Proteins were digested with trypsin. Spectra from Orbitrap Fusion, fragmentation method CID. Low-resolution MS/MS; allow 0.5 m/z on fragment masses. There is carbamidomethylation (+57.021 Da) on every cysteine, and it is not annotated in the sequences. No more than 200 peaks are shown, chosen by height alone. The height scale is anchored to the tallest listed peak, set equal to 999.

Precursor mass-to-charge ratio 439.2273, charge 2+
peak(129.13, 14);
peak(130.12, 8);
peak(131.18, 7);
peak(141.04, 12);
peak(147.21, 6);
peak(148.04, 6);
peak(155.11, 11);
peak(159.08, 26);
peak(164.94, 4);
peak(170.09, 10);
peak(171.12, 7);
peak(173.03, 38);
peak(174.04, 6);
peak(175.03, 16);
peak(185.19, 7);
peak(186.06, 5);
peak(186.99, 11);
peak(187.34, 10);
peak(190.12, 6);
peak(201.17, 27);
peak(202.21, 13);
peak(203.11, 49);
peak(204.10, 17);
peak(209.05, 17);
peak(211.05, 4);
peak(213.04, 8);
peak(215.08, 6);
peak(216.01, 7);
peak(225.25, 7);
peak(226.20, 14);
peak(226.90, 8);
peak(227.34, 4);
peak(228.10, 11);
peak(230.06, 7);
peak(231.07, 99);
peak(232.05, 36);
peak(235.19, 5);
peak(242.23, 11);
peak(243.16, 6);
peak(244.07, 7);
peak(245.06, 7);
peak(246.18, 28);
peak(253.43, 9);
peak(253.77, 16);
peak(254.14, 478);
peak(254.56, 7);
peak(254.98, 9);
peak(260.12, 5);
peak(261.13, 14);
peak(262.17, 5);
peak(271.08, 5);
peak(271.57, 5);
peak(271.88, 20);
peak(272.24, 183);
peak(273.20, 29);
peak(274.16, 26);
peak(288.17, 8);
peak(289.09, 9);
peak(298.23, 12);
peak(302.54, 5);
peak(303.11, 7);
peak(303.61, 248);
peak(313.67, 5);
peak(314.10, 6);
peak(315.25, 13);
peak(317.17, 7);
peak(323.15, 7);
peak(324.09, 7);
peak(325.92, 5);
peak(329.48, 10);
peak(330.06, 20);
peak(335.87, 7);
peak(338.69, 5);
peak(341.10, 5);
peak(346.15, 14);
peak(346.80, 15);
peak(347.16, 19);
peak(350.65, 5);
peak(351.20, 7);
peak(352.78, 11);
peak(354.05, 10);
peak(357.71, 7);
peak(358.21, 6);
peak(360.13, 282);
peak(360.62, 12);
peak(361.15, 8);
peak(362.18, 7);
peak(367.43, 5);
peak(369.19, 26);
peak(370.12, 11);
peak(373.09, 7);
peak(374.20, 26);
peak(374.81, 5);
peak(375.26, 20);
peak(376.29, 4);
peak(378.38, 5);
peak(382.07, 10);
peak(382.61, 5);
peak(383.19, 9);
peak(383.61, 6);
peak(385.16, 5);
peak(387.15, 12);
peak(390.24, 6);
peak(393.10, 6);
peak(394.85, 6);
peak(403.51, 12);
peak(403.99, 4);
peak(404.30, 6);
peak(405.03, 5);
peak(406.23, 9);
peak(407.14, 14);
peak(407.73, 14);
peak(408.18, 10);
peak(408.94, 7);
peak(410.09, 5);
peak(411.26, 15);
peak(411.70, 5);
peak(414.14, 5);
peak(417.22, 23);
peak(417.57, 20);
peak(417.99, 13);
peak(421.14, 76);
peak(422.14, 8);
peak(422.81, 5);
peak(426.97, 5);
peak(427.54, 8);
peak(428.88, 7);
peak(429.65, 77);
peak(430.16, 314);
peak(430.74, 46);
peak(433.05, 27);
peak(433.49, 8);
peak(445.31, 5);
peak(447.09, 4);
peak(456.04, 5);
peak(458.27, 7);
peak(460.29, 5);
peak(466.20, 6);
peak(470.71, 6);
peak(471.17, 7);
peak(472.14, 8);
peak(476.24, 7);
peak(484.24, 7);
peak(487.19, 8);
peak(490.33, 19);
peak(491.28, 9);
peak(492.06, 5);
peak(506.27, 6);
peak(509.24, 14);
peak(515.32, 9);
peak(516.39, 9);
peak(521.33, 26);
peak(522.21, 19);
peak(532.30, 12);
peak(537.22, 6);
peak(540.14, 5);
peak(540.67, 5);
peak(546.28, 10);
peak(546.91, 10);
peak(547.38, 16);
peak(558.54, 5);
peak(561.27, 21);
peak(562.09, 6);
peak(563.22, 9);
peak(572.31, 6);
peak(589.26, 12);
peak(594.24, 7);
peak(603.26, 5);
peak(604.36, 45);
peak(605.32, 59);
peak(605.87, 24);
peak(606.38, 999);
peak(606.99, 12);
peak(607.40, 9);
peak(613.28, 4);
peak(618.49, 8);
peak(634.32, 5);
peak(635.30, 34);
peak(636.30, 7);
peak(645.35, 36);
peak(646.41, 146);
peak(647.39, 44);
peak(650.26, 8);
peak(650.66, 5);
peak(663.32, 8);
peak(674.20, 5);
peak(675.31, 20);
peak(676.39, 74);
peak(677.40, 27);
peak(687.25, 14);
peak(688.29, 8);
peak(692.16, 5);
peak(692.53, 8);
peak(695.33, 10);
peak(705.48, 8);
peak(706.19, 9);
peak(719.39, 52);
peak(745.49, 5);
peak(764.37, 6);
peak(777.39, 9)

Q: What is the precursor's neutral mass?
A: 876.440 Da, found by subtracting 1.00728 from the m/z and multiplying the difference by 2.

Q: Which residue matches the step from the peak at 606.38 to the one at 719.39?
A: The gap comes to 113.01. The residue that fits is leucine or isoleucine (L/I), residue mass 113.08.

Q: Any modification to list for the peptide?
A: Modifications to report: none.

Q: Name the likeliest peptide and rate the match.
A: {"GTLPYNGR": 0.99}

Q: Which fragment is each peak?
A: 159.08 -> b2, 254.14 -> b3-18, 272.24 -> b3, 303.61 -> y5^2, 360.13 -> y6^2, 369.19 -> b4, 430.16 -> precursor-18^2, 606.38 -> y5, 646.41 -> b6, 647.39 -> b6 isotope, 719.39 -> y6